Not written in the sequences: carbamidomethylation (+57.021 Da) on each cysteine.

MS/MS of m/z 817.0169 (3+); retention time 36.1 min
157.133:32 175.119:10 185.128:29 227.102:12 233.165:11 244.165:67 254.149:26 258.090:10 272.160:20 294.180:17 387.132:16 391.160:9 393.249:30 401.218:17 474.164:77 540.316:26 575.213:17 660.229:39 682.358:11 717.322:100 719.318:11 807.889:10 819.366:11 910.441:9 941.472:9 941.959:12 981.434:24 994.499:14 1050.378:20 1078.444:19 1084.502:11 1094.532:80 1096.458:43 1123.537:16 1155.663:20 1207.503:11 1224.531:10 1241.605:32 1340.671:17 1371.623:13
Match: AISFPECSADFQDYTPCTDPK
Assignment confidence: good, 90%
Elemental formula: C106H153N25O38S2
Monoisotopic mass: 2448.0250 Da
Matched intensity: 57%
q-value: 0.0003
Residues the ladder does not order: A1-I2, F4-D10, F11-Q12, Y14-T15, P16-D19, P20-K21
Interpreted peaks:
y2: 244.165
y6: 717.322
y8: 981.434
y9: 1096.458
b2: 185.128
b3: 272.160
b10: 1078.444
b3-H2O: 254.149
b4-H2O: 401.218
b11-H2O: 1207.503
a2: 157.133
internal-PE: 227.102
internal-PC: 258.090
internal-PEC: 387.132
internal-DFQ: 391.160
internal-PECS: 474.164
internal-PECSAD: 660.229

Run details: The sample comes from Nicotiana benthamiana. Sample conditions: material: leaf; treatment: biotin labelling; extract: streptavidin enrichment of biotinylated proteins. Protein digestion was performed with trypsin. Acquisition details: instrument Q Exactive, fragmentation HCD.